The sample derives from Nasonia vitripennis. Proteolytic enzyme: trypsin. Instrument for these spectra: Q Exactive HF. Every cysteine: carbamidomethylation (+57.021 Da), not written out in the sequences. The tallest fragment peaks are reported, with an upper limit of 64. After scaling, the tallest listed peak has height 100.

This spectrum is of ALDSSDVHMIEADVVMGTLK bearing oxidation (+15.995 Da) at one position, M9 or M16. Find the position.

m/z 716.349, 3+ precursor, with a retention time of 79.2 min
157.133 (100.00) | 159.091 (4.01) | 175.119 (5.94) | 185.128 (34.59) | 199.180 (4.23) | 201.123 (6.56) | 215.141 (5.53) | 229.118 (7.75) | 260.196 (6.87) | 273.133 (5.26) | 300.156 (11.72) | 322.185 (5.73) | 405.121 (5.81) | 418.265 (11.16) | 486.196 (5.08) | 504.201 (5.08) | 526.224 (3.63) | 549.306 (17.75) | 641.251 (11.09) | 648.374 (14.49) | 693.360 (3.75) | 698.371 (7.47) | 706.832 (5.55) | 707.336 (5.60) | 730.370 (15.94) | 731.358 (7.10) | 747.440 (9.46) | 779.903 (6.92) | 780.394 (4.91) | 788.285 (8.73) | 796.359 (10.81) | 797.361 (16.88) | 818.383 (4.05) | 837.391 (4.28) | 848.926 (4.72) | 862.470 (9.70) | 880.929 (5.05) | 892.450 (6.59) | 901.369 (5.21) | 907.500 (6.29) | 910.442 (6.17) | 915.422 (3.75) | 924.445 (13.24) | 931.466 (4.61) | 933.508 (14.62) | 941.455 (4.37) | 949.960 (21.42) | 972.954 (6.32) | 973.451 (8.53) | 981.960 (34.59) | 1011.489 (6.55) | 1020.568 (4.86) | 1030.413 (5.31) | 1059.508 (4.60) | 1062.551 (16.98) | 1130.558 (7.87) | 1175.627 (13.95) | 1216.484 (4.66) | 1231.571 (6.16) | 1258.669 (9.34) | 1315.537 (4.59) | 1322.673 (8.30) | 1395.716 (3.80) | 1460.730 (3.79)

Agreement with y5 at 549.306, y9 at 933.508 and y10 at 1062.551 is found for M9 but not for M16. The site is M9, that is, ALDSSDVHM(ox)IEADVVMGTLK.

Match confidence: 0.99
Identified fragments:
ion	m/z
y2 +LK	260.196
y4 +GT	418.265
y5 +M	549.306
y6 +V	648.374
y7 +V	747.440
y8 +D	862.470
y9 +A	933.508
y10 +E	1062.551
y11 +I	1175.627
y12 +M(ox)	1322.673
y13^2 +H	730.370
y14^2 +V	779.903
y16^2 +SD	880.929
y17^2 +S	924.445
y18^2 +D	981.960
b2 +AL	185.128
b3 +D	300.156
y4-NH3^2	201.123
y12-CH4SO	1258.669
y13-CH4SO^2	698.371
y16-CH4SO^2	848.926
y17-CH4SO^2	892.450
y18-CH4SO^2	949.960
y18-H2O^2	972.954
y18-NH3^2	973.451
a2	157.133
int(TL)	215.141
int(LD)	229.118